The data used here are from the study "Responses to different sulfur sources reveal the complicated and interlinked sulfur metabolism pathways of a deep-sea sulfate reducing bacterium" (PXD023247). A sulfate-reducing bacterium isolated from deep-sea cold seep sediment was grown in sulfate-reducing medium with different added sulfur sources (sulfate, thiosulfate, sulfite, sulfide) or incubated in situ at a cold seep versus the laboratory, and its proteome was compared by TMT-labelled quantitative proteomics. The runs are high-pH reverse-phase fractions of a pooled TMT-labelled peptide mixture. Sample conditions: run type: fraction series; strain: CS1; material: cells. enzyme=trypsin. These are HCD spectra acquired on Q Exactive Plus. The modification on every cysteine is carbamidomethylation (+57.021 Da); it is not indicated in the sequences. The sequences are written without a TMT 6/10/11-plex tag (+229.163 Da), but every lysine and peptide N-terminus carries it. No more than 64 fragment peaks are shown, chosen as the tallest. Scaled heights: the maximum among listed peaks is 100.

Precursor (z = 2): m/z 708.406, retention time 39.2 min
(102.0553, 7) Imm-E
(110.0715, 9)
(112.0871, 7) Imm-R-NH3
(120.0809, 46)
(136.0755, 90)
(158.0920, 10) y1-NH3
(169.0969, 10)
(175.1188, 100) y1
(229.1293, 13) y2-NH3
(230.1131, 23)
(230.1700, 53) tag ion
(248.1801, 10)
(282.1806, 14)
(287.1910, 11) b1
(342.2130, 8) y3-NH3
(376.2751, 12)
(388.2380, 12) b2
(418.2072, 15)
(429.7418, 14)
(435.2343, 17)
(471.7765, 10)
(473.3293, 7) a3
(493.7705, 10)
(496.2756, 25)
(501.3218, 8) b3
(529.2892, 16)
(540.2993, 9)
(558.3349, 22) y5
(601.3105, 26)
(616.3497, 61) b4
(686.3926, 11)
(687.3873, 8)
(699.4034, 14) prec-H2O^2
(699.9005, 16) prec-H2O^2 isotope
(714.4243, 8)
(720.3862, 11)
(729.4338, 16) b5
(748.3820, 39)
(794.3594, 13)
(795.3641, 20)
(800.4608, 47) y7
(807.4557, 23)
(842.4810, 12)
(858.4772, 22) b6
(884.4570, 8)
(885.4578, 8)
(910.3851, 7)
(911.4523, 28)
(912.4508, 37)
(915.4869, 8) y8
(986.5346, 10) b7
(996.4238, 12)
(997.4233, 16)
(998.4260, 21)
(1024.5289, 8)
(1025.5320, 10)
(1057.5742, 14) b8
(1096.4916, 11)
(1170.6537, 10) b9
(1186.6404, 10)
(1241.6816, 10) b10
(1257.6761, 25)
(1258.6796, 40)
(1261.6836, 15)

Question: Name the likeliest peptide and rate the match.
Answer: GTLDIEQALAR
Probability correct: 0.99
Likely also present: GEQGFYIVSDGGNMPYR, 3+, precursor 707.01. Ions: y3 = 435.2343, b4 = 601.3105, b5 = 748.3820, y7 = 794.3594, y9 = 996.4238, b7 = 1024.5289